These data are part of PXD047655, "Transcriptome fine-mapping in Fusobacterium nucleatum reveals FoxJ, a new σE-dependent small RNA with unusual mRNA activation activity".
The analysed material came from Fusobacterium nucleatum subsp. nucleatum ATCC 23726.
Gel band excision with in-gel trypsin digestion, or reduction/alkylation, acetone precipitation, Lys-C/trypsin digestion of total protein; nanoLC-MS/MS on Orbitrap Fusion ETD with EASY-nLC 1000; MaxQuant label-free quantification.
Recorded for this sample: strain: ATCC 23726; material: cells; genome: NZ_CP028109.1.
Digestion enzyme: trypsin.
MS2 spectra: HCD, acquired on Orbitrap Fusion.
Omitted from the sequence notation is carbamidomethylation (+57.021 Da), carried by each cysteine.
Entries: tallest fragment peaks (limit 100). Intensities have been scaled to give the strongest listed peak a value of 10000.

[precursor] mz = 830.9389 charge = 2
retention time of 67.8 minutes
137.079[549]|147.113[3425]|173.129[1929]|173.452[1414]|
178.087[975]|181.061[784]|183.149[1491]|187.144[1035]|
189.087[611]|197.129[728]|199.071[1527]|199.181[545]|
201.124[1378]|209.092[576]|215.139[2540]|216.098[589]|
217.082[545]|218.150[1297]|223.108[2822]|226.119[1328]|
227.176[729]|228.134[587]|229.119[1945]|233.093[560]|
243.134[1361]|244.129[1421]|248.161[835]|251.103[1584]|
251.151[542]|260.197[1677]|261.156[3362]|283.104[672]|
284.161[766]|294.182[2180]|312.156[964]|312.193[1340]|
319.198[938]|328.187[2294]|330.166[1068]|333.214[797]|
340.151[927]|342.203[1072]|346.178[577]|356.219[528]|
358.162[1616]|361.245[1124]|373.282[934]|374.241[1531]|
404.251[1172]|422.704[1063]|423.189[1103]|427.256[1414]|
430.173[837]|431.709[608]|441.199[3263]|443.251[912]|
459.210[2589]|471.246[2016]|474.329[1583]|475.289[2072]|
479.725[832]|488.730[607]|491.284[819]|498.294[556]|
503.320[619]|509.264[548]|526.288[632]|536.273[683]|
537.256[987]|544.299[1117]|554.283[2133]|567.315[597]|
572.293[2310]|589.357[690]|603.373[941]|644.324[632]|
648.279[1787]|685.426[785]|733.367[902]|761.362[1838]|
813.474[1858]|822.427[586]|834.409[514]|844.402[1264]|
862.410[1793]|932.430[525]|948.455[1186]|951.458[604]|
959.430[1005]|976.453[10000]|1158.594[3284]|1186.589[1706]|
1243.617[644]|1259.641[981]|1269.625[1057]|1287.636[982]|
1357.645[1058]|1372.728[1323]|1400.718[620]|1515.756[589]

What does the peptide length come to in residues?
15 residues in total.

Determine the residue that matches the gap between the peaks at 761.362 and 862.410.
The gap comes to 101.048. The residue that fits is threonine (T), residue mass 101.048.

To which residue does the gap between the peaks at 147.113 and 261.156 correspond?
The step is 114.043; asparagine (N) has residue mass 114.043 and matches it.

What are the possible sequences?
  RSESGMITNPITLNK - very high

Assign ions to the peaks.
{"147.113": "y1", "244.129": "y2-NH3", "261.156": "y2", "294.182": "internal PIT-H2O", "312.193": "internal PIT", "346.178": "internal MIT", "374.241": "y3", "422.704": "b8-H2O 2+", "431.709": "b8 2+", "475.289": "y4", "479.725": "b9-H2O 2+", "488.730": "b9 2+", "498.294": "y9-H2O 2+", "537.256": "b10 2+", "644.324": "b12 2+", "648.279": "b6", "685.426": "y6", "733.367": "a7", "761.362": "b7", "822.427": "p-NH3 2+", "844.402": "b8-H2O", "862.410": "b8", "948.455": "a9", "959.430": "b9-NH3", "976.453": "b9", "1158.594": "a11", "1186.589": "b11", "1259.641": "a12", "1269.625": "b12-H2O", "1287.636": "b12", "1372.728": "a13", "1400.718": "b13"}

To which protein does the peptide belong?
Inosine-5'-monophosphate dehydrogenase (guaB, D5RBF8), residues 89 to 103.

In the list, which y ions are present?
y1, y2, y3, y4 and y6.

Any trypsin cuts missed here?
After R1; 1 in total.

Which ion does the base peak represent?
The signal at m/z 976.453 corresponds to b9, namely the first 9 residues (RSESGMITN), charge 1+.